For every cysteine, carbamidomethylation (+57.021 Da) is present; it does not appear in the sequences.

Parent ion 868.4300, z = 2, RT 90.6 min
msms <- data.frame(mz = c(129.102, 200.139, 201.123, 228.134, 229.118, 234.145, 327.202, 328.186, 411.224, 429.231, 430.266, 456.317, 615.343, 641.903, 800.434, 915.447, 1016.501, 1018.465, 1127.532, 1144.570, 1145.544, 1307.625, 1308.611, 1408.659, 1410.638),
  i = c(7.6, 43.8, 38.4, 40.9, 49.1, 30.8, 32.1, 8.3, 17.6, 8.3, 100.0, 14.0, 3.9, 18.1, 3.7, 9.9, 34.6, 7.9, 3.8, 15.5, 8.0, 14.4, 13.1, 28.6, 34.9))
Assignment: N[+0.9840]LVTYQTDANGQPVSK - good, 95%
Chemical formula: C74H118N20O28; Monoisotopic mass: 1734.8424 Da; Precursor mass error: +1.7 ppm; Share of listed intensity explained: 64%; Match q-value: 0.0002; Source protein: Succinate--CoA ligase [ADP-forming] subunit beta (sucC, Q88FB2); Measured neutral mass: 1734.845 Da; Order not shown by the fragments: N1-L2, A9-N10, G11-Q12, P13-V14, S15-K16
Ions assigned: 129.102: y1-H2O, 201.123: a2, 229.118: b2, 234.145: y2, 328.186: b3, 411.224: b4-H2O, 429.231: b4, 430.266: y4, 615.343: y6, 800.434: y8, 915.447: y9, 1016.501: y10, 1127.532: y11-NH3, 1144.570: y11, 1307.625: y12, 1408.659: y13

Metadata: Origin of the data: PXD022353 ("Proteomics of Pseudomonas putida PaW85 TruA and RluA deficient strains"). The material is from Pseudomonas putida KT2440. Sample conditions: strain: PaW85 (KT2440 isogenic); material: whole cells; genotype: rluA deletion; medium: M9 glucose + casamino acids; time: mid-log phase. Peptides were produced with trypsin as the protease. The mass spectrometer used for acquisition was LTQ Orbitrap XL.